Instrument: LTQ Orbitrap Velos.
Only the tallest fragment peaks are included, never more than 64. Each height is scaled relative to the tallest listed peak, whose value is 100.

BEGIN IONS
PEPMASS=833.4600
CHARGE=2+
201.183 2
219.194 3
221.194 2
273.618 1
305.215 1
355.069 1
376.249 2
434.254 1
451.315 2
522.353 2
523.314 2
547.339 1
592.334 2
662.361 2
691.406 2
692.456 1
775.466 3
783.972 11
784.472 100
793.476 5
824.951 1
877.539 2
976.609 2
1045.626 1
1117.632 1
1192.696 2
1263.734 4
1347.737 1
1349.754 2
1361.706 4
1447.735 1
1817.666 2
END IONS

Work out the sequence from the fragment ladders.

The precursor ion at m/z 833.4600 carries charge 2+, so its neutral mass is 1664.905 Da.

y series, C-terminal residue first, counted from water plus a proton (19.018):
y1 451.315: +432.297 = K(+304.21)
y2 522.353: +71.038 = A
y4 692.456: +170.103 = a gap that may be A + V, or G + L/I (this step gives no order)
y6 877.539: +185.083 = a gap that may be A + N, or G + Q (this step gives no order)
y7 976.609: +99.070 = V
Final y -> MH+: 689.30 = an unresolved gap

b series, read from the N-terminus, beginning at a proton (1.007):
b1 376.249: +375.242 = A with the terminal +304.21
b2 523.314: +147.065 = F

Joining the ladders at b 523.314 and y 976.609: 167.00 = S(+79.97)

Reading, N- to C-terminus: (+304.21)-AFS(+79.97)V<185.083><170.103>AK(+304.21) (unresolved stretches are given as masses).

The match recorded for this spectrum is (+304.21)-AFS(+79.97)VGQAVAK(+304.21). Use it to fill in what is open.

185.083 Da is GQ, whose residues add up to 185.080.
170.103 Da is AV, whose residues add up to 170.106.
The peptide's calculated mass is 1664.911 Da.

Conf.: 0.99
Ions assigned:
305.215  whole tag
376.249  b1
451.315  y1
522.353  y2
523.314  b2
592.334  b3-98
691.406  b4-98
692.456  y4
784.472  precursor-98^2
824.951  precursor-17^2
877.539  y6
976.609  y7
1045.626  y8-98
1117.632  b9-98
1192.696  y9-98